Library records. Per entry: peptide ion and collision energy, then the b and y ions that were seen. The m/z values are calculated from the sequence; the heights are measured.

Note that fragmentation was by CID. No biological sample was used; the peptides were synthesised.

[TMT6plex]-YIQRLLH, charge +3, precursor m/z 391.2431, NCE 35
156.077 | 260 <y1>;
269.161 | 20 <y2>;
395.742 | 120 <b4(2+)>;
452.284 | 320 <b5(2+)>;
506.318 | 40 <b2>;
508.826 | 1000 <b6(2+)>;
538.346 | 20 <y4>;
634.376 | 20 <b3>

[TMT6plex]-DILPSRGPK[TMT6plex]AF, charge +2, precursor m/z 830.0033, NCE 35
345.197 | 170 <b1>;
458.281 | 140 <b2>;
544.824 | 110 <y8(2+)>;
571.365 | 180 <b3>;
594.381 | 50 <y3>;
601.366 | 50 <y9(2+)>;
657.908 | 1000 <y10(2+)>;
668.418 | 20 <b4>;
691.434 | 60 <y4>;
711.945 | 160 <b9(2+)>;
747.464 | 390 <b10(2+)>;
748.456 | 170 <y5>;
755.450 | 70 <b5>;
904.557 | 20 <y6>;
911.551 | 50 <b6>;
968.573 | 30 <b7>;
991.589 | 20 <y7>;
1088.641 | 280 <y8>;
1201.725 | 110 <y9>;
1314.810 | 90 <y10>

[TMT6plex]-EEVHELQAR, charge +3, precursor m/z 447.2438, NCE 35
175.119 | 20 <y1>;
246.156 | 20 <y2>;
359.213 | 40 <b1>;
362.695 | 400 <b4(2+)>;
374.215 | 70 <y3>;
377.204 | 260 <y6(2+)>;
427.216 | 1000 <b5(2+)>;
483.758 | 60 <b6(2+)>;
487.299 | 230 <y4>;
488.255 | 450 <b2>;
547.788 | 40 <b7(2+)>;
583.306 | 30 <b8(2+)>;
587.324 | 270 <b3>;
616.341 | 360 <y5>;
724.383 | 10 <b4>;
753.400 | 10 <y6>

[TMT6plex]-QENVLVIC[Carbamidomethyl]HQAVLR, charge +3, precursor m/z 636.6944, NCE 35
288.203 | 140 <y2>;
293.687 | 20 <y5(2+)>;
358.229 | 60 <b1>;
362.217 | 180 <y6(2+)>;
387.271 | 130 <y3>;
442.232 | 330 <y7(2+)>;
458.309 | 420 <y4>;
487.271 | 80 <b2>;
498.774 | 690 <y8(2+)>;
548.308 | 430 <y9(2+)>;
586.367 | 620 <y5>;
601.314 | 420 <b3>;
604.850 | 320 <y10(2+)>;
654.384 | 120 <y11(2+)>;
661.858 | 160 <b9(2+)>;
700.383 | 940 <b4>;
711.406 | 90 <y12(2+)>;
723.426 | 860 <y6>;
725.887 | 270 <b10(2+)>;
761.406 | 410 <b11(2+)>;
775.927 | 100 <y13(2+)>;
810.940 | 530 <b12(2+)>;
813.467 | 1000 <b5>;
867.482 | 230 <b13(2+)>;
883.457 | 880 <y7>;
912.535 | 820 <b6>;
996.541 | 670 <y8>;
1025.619 | 300 <b7>;
1095.609 | 250 <y9>;
1185.650 | 110 <b8>;
1208.693 | 30 <y10>

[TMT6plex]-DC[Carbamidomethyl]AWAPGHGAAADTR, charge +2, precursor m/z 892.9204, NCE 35
276.167 | 370 <y2>;
331.167 | 10 <y7(2+)>;
345.197 | 100 <b1>;
462.231 | 30 <y4>;
476.733 | 100 <y10(2+)>;
505.228 | 100 <b2>;
512.252 | 20 <y11(2+)>;
533.268 | 20 <y5>;
562.761 | 30 <b8(2+)>;
576.265 | 230 <b3>;
591.272 | 30 <b9(2+)>;
604.305 | 70 <y6>;
626.790 | 20 <b10(2+)>;
640.810 | 50 <y13(2+)>;
661.326 | 150 <y7>;
662.309 | 100 <b11(2+)>;
697.827 | 60 <b12(2+)>;
720.826 | 50 <y14(2+)>;
755.341 | 70 <b13(2+)>;
762.344 | 530 <b4>;
798.385 | 100 <y8>;
805.865 | 110 <b14(2+)>;
833.381 | 980 <b5>;
855.407 | 100 <y9>;
930.434 | 20 <b6>;
952.460 | 1000 <y10>;
987.456 | 80 <b7>;
1023.497 | 280 <y11>;
1124.515 | 80 <b8>;
1181.536 | 40 <b9>;
1209.576 | 190 <y12>;
1252.573 | 60 <b10>;
1280.613 | 50 <y13>;
1323.610 | 50 <b11>;
1394.647 | 50 <b12>;
1440.644 | 130 <y14>;
1509.674 | 720 <b13>;
1610.722 | 50 <b14>

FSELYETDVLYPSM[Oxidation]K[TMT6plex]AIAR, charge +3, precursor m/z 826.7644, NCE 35
359.240 | 20 <y3>;
364.150 | 40 <b3>;
430.277 | 10 <y4>;
477.234 | 70 <b4>;
511.305 | 10 <y7(2+)>;
559.831 | 610 <y8(2+)>;
640.298 | 100 <b5>;
641.363 | 530 <y9(2+)>;
697.905 | 460 <y10(2+)>;
747.439 | 250 <y11(2+)>;
769.340 | 80 <b6>;
787.535 | 50 <y5>;
804.953 | 490 <y12(2+)>;
855.477 | 480 <y13(2+)>;
870.388 | 40 <b7>;
919.998 | 860 <y14(2+)>;
934.571 | 20 <y6>;
985.415 | 50 <b8>;
1001.529 | 1000 <y15(2+)>;
1021.603 | 10 <y7>;
1025.008 | 10 <b15(2+)>;
1058.072 | 280 <y16(2+)>;
1060.527 | 20 <b16(2+)>;
1084.483 | 70 <b9>;
1117.069 | 30 <b17(2+)>;
1118.655 | 30 <y8>;
1122.593 | 120 <y17(2+)>;
1152.587 | 70 <b18(2+)>;
1166.109 | 20 <y18(2+)>;
1197.567 | 120 <b10>;
1360.631 | 70 <b11>

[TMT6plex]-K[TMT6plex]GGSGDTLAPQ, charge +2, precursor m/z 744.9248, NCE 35
244.129 | 130 <y2>;
315.166 | 30 <y3>;
480.779 | 190 <b6(2+)>;
529.298 | 20 <y5>;
531.303 | 80 <b7(2+)>;
587.428 | 310 <b1>;
623.364 | 1000 <b9(2+)>;
644.325 | 30 <y6>;
671.890 | 210 <b10(2+)>;
701.346 | 80 <y7>;
788.378 | 10 <y8>;
902.421 | 20 <y10>;
960.551 | 60 <b6>;
1061.599 | 20 <b7>;
1174.683 | 80 <b8>;
1245.720 | 460 <b9>

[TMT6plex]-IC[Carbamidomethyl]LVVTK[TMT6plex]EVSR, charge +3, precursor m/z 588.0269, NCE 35
616.369 | 111 <b3>;
701.431 | 444 <b8(2+)>;
710.413 | 1000 <y10(2+)>;
715.437 | 111 <b4>;
750.965 | 111 <b9(2+)>;
794.481 | 333 <b10(2+)>

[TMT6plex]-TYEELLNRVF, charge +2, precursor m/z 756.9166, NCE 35
265.155 | 10 <y2>;
331.218 | 90 <b1>;
421.256 | 30 <y3>;
494.281 | 80 <b2>;
535.299 | 60 <y4>;
591.811 | 10 <y9(2+)>;
623.324 | 340 <b3>;
624.843 | 1000 <b8(2+)>;
648.383 | 80 <y5>;
674.377 | 620 <b9(2+)>;
752.366 | 10 <b4>;
761.467 | 140 <y6>;
865.450 | 350 <b5>;
890.509 | 210 <y7>;
978.535 | 250 <b6>;
1019.552 | 100 <y8>;
1092.578 | 90 <b7>;
1182.615 | 180 <y9>

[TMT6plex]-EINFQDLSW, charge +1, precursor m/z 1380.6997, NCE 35
472.297 | 40 <b2>;
586.340 | 110 <b3>;
733.408 | 110 <b4>;
861.467 | 200 <b5>;
976.494 | 1000 <b6>;
1089.578 | 570 <b7>;
1176.610 | 620 <b8>

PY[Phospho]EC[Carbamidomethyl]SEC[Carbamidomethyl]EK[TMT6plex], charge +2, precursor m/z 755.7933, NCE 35
341.090 | 200 <b2>;
376.276 | 290 <y1>;
470.132 | 250 <b3>;
505.318 | 160 <y2>;
521.231 | 40 <y6(2+)>;
585.752 | 20 <y7(2+)>;
630.163 | 230 <b4>;
665.349 | 540 <y3>;
707.267 | 1000 <y8(2+)>;
717.195 | 150 <b5>;
794.392 | 180 <y4>;
846.238 | 100 <b6>;
881.424 | 370 <y5>;
1006.268 | 40 <b7>;
1041.454 | 280 <y6>;
1135.311 | 110 <b8>;
1170.497 | 320 <y7>;
1413.526 | 20 <y8>

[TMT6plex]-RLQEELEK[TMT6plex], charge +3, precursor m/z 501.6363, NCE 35
188.642 | 30 <y1(2+)>;
193.639 | 61 <b1(2+)>;
250.181 | 30 <b2(2+)>;
309.705 | 30 <y3(2+)>;
314.211 | 136 <b3(2+)>;
376.276 | 818 <y1>;
378.732 | 576 <b4(2+)>;
386.271 | 91 <b1>;
438.747 | 45 <y5(2+)>;
443.253 | 1000 <b5(2+)>;
505.318 | 151 <y2>;
564.317 | 515 <b7(2+)>;
618.402 | 818 <y3>;
627.414 | 76 <b3>;
747.445 | 303 <y4>;
756.457 | 61 <b4>;
876.488 | 76 <y5>;
885.499 | 91 <b5>;
998.583 | 30 <b6>;
1117.630 | 15 <y7>;
1127.626 | 61 <b7>

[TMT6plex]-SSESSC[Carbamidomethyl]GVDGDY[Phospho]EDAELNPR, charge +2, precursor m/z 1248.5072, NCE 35
404.234 | 20 <b2>;
499.299 | 90 <y4>;
533.277 | 70 <b3>;
620.309 | 20 <b4>;
628.341 | 30 <y5>;
699.378 | 340 <y6>;
707.341 | 30 <b5>;
814.405 | 70 <y7>;
815.325 | 20 <y14(2+)>;
867.372 | 40 <b6>;
924.393 | 40 <b7>;
943.448 | 20 <y8>;
1023.461 | 140 <b8>;
1090.410 | 20 <y19(2+)>;
1138.488 | 1000 <b9>;
1186.478 | 290 <y9>;
1195.510 | 150 <b10>;
1301.505 | 20 <y10>;
1310.537 | 220 <b11>;
1358.526 | 900 <y11>;
1473.553 | 90 <y12>;
1553.566 | 10 <b12>;
1572.621 | 20 <y13>;
1629.643 | 40 <y14>;
1682.609 | 20 <b13>;
1797.636 | 170 <b14>;
1868.673 | 20 <b15>;
1876.706 | 10 <y16>;
1963.738 | 40 <y17>;
1997.716 | 40 <b16>

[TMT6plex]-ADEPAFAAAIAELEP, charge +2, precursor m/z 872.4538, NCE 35
642.330 | 231 <b4>;
713.367 | 77 <b5>;
813.435 | 77 <y8>;
860.435 | 77 <b6>;
931.472 | 154 <b7>;
1002.509 | 231 <b8>;
1073.547 | 385 <b9>;
1186.631 | 1000 <b10>;
1257.668 | 385 <b11>;
1386.710 | 77 <b12>;
1499.794 | 154 <b13>